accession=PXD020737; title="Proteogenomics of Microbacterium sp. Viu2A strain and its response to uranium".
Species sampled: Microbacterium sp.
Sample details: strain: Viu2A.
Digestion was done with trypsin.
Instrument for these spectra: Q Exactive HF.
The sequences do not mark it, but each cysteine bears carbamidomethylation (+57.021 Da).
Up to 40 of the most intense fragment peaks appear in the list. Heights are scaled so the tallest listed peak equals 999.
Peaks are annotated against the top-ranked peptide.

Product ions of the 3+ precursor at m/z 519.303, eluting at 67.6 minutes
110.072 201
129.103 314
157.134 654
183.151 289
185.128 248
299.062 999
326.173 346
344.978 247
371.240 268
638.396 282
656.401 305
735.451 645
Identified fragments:
371.240,y3+
638.396,y6+
735.451,y7+
185.128,b2+
157.134,a2+
326.173,internal EVP
110.072,H immonium
Candidates: {"ALASLHEVPGPIPVR": "high, 90%"}
Molecular formula: C71H118N20O19
Matched intensity: 55%
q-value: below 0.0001
Stretches of unproven order: A1-L2, A3-V8, G10-I12, P13-R15